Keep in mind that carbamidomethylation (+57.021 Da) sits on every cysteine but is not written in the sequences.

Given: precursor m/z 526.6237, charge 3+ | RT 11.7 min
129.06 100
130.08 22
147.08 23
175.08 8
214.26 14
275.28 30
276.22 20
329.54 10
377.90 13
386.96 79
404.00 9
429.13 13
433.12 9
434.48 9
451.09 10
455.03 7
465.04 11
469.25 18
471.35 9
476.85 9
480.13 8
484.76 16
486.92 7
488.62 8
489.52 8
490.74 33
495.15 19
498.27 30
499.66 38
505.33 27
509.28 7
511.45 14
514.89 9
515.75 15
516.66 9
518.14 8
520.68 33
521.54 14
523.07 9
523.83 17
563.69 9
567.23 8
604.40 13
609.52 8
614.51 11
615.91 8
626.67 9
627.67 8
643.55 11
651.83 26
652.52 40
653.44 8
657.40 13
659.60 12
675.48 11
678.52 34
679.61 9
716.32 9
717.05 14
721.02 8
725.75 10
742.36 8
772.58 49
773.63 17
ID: M(ox)KTTSLKPADVDKK
Est. probability: 0.99
PTMs: oxidation on M1; Elemental formula: C67H120N18O23S; Precursor mass error: -0.1 ppm; Bonds covered: 6 of 13; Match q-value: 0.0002; Organism: Methylorubrum extorquens; Precursor neutral mass: 1576.849 Da
Identified fragments:
129.06	y(1)-H2O+
147.08	y(1)+
275.28	y(2)+
386.96	y(7)++
404.00	b(7)++
451.09	y(8)++
471.35	y(4)-H2O+
520.68	precursor-H2O+++
604.40	y(5)+
657.40	y(6)-H2O+
675.48	y(6)+
678.52	b(6)+
679.61	b(6)+ isotope
716.32	y(13)++ or b(13)++
772.58	y(7)+
773.63	y(7)+ isotope

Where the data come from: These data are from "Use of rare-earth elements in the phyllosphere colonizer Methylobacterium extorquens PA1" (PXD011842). Sample organism: Methylorubrum extorquens PA1. The sample: strain: PA1; material: bacterial cells. Proteins were proteolysed with trypsin. Which instrument and fragmentation? Orbitrap Fusion and HCD. Low-resolution MS/MS; allow 0.5 m/z on fragment masses.